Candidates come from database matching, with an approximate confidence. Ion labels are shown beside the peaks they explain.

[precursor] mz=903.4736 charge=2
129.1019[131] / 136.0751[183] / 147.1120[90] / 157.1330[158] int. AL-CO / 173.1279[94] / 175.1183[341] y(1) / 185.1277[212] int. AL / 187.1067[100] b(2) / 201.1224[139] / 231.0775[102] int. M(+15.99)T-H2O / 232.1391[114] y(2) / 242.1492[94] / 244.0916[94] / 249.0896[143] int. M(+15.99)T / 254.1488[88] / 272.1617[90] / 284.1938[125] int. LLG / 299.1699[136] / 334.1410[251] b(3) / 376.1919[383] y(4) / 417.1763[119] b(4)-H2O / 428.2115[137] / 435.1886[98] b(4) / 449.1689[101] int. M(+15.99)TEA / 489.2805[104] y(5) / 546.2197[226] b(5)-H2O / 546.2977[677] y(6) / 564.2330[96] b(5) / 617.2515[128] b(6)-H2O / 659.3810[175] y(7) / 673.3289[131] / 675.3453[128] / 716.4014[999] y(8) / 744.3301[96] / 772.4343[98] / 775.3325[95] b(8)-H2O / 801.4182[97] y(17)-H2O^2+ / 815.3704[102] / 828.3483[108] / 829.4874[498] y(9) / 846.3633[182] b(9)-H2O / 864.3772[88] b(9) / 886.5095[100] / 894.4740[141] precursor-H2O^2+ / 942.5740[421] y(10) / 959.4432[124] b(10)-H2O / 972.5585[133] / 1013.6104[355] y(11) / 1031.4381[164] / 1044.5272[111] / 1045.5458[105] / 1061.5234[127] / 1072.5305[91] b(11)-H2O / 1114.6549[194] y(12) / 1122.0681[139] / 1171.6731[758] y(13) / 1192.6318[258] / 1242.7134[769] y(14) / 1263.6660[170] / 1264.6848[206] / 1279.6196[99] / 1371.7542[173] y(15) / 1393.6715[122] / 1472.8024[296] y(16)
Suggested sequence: SVM(+15.99)TEAGTALLGIGIGSGR (prob. 99%)
Chemical formula: C75H132N22O27S | Calculated mass: 1804.9353 Da | Matched intensity: 71% | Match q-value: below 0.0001

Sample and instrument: Recorded for this sample: organism: Synechococcus; treatment: cyanophage infection. For digestion, trypsin was used. Which instrument and fragmentation? Q Exactive and HCD.